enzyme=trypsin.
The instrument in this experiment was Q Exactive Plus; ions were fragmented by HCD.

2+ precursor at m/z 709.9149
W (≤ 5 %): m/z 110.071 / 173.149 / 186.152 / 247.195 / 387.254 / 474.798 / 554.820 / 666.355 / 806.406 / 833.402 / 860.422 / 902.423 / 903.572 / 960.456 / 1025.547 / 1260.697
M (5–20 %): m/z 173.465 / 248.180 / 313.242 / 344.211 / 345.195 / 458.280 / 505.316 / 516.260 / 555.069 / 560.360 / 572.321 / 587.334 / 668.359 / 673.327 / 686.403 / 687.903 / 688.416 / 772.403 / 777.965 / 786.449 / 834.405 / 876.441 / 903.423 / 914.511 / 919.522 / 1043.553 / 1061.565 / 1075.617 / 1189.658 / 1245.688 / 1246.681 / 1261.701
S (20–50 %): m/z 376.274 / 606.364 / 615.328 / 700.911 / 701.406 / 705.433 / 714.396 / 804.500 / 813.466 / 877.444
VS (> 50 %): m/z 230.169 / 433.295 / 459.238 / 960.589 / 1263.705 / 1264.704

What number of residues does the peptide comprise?
9 residues long.

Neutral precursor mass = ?
That works out to 1417.815 Da: (m/z − 1.00728) × 2.

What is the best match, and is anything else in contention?
[+229.1629]-NDGVVVTEK[+229.1629]
Est. probability: 99%

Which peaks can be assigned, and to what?
230.169 cleaved tag, 344.211 b1, 376.274 y1, 459.238 b2, 505.316 y2, 516.260 b3, 587.334 a4, 606.364 y3, 615.328 b4, 686.403 a5, 700.911 precursor-H2O++, 701.406 precursor-NH3++, 705.433 y4, 714.396 b5, 804.500 y5, 813.466 b6, 903.572 y6, 914.511 b7, 960.589 y7, 1025.547 b8-H2O, 1043.553 b8, 1075.617 y8

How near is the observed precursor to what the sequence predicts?
The m/z calculates to 709.9164, so the error is -2.1 ppm.

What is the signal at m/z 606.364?
The peak at m/z 606.364 belongs to y3, i.e. the last 3 residues (TEK), charge 1+.

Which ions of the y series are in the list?
y1, y2, y3, y4, y5, y6, y7 and y8.